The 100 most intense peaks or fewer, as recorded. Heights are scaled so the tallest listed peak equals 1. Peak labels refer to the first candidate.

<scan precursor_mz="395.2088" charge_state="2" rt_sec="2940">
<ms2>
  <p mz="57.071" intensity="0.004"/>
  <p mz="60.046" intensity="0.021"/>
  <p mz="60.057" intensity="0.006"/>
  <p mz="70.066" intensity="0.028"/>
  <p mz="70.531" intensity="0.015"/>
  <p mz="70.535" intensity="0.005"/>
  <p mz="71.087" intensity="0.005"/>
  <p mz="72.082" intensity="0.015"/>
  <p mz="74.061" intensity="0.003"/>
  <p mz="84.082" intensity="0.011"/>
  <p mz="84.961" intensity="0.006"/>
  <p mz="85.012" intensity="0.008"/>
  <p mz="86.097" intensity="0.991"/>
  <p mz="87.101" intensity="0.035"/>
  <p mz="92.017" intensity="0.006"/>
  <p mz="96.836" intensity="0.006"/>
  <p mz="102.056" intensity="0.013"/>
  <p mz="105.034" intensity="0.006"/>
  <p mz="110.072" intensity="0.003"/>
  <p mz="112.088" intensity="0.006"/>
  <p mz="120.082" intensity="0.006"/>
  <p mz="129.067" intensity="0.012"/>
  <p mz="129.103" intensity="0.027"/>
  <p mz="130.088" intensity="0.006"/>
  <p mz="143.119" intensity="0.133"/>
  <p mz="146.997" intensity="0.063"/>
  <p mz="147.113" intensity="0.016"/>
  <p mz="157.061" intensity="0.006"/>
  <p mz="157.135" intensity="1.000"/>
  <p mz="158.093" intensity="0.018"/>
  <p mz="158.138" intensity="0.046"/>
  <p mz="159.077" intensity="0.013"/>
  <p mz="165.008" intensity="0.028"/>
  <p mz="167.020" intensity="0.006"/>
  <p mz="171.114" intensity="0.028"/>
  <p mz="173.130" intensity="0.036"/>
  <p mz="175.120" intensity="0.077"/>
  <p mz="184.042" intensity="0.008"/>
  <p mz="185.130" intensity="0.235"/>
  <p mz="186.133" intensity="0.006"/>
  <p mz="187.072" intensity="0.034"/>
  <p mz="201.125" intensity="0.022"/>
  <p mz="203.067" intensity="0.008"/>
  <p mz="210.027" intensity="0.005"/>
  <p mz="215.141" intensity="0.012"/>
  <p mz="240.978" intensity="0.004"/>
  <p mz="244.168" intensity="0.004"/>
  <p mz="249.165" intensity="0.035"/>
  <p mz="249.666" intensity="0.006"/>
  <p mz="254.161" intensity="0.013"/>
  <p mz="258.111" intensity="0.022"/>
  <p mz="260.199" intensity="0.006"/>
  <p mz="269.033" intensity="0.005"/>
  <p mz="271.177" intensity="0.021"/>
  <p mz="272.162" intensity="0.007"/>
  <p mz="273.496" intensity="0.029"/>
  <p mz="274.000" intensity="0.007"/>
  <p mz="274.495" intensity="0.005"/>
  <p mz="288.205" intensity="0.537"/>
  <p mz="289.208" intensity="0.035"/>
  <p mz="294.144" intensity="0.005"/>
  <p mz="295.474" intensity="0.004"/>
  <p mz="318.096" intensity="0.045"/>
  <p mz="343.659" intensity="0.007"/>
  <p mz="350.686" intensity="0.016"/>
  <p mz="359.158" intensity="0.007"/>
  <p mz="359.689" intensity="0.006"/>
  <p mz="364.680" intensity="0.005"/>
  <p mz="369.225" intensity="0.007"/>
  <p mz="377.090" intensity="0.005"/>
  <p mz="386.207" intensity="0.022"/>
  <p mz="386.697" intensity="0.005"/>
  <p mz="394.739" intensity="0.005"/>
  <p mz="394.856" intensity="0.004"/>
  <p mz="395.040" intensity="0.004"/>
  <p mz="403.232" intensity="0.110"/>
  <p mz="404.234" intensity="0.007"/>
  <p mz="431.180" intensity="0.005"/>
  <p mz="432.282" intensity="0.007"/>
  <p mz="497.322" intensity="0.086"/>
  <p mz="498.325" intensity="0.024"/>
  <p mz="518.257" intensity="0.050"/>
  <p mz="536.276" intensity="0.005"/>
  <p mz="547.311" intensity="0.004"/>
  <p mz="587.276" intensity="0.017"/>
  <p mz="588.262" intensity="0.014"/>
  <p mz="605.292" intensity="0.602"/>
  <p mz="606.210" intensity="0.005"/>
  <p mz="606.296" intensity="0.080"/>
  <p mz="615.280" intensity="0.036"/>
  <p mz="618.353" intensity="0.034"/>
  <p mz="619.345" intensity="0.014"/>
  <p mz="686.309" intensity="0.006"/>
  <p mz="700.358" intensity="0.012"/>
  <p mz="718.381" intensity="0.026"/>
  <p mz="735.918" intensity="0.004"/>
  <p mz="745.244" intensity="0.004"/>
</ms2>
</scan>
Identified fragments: [(60.046, "immonium S"), (86.097, "immonium L/I"), (87.101, "immonium L/I 13C"), (112.088, "immonium R-NH3"), (157.135, "a2"), (158.093, "y1-NH3"), (158.138, "a2 13C"), (173.130, "LS-CO internal"), (175.120, "y1"), (185.130, "b2"), (186.133, "b2 13C"), (201.125, "LS internal"), (203.067, "SD internal"), (244.168, "a3"), (271.177, "y2-NH3"), (272.162, "b3"), (288.205, "y2"), (289.208, "y2 13C"), (294.144, "y5-H2O 2+"), (318.096, "SDD internal"), (350.686, "y6-H2O 2+"), (359.689, "y6 2+"), (386.207, "precursor-H2O 2+"), (386.697, "precursor-NH3 2+"), (403.232, "y3"), (404.234, "y3 13C"), (431.180, "LSDD internal"), (518.257, "y4"), (587.276, "y5-H2O"), (588.262, "y5-NH3"), (605.292, "y5"), (606.296, "y5 13C"), (718.381, "y6")]
Peptide matches:
1) ALSDDLR	99%
Calculated monoisotopic mass: 788.4028 Da
Share of listed intensity explained: 81%
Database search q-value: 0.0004
Order not fixed by the main ion series: none

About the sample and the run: Proteins were subjected to digestion with trypsin. Acquisition was done on Q Exactive.